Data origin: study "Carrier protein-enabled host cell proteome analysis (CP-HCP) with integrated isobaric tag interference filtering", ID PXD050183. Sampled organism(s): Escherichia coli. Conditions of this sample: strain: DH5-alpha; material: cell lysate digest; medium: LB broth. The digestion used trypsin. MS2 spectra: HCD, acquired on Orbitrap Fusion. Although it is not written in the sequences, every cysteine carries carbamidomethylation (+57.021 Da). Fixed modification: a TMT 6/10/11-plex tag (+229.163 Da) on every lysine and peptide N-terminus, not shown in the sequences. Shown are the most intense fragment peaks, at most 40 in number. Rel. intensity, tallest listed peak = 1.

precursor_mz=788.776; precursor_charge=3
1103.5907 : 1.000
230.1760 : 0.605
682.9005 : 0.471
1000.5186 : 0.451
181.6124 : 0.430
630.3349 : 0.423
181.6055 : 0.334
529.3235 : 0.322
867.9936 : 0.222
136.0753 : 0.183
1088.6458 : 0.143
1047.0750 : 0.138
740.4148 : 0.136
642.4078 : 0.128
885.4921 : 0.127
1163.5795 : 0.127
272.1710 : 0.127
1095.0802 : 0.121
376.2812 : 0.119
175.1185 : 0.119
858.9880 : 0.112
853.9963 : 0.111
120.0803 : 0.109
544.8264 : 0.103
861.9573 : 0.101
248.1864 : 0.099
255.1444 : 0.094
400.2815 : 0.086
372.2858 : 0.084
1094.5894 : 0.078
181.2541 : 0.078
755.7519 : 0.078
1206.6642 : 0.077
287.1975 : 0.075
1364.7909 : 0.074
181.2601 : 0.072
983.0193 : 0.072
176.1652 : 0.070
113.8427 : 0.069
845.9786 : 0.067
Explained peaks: Imm-F 120.0803 | Imm-Y 136.0753 | y_1 175.1185 | y_2-NH3 255.1444 | y_2 272.1710 | a_2 372.2858 | b_2 400.2815 | b_3 529.3235 | y_7²⁺ 544.8264 | y_5 630.3349 | b_4 642.4078 | y_9²⁺ 682.9005 | y_10²⁺ 740.4148 | b_12-H2O²⁺ 858.9880 | y_13²⁺ 861.9573 | b_12²⁺ 867.9936 | b_7 885.4921 | y_15²⁺ 983.0193 | b_8 1000.5186 | b_15²⁺ 1047.0750 | y_7 1088.6458 | b_9 1163.5795 | y_9 1364.7909
Peptide call: GLEIGADDYITKPFNPR, probability 0.99
Chemical formula: C102[13C]8H172N24[15N]2O31 | Monoisotopic mass: 2363.2891 Da | Bond coverage: 10 of 16 | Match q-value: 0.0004 | Precursor neutral mass: 2363.306 Da | Residues whose order the peaks leave open: G1-L2, G5-D7, T11-K12, P13-N15